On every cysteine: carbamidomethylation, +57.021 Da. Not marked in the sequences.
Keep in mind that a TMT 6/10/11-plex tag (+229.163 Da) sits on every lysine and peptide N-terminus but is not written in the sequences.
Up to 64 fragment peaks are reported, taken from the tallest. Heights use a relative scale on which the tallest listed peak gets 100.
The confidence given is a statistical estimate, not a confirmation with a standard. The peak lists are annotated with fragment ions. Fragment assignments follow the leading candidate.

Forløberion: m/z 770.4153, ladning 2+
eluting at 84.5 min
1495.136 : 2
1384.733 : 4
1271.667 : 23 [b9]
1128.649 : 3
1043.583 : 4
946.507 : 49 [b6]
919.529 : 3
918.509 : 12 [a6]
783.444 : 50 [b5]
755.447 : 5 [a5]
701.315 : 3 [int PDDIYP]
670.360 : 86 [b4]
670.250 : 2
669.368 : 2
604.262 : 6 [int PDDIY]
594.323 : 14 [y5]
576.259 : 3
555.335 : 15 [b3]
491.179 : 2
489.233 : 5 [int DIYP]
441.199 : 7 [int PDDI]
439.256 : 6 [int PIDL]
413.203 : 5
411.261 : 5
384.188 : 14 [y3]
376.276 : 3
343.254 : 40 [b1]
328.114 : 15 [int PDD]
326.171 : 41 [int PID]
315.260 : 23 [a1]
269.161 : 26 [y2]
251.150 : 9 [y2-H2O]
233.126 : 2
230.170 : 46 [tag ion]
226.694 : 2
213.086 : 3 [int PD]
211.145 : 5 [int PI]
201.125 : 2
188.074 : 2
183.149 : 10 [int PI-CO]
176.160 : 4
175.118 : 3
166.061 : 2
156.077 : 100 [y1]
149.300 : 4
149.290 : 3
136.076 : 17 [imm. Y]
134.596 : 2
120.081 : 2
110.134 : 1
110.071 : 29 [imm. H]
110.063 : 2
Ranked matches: {"LPDDIYPIDLH": 0.99}
Modifications: only the fixed ones
Molecular formula: C69[13C]4H111N14[15N]O21
Precursor error: -1.5 ppm
Share of listed intensity explained: 90%
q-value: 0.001
Organism: Mus musculus
Neutral mass: 1538.816 Da

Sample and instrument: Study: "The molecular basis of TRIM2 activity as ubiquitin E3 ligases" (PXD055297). Species in the dataset: Homo sapiens and Mus musculus. Digestion of the proteins employed trypsin. The experiment used HCD for fragmentation.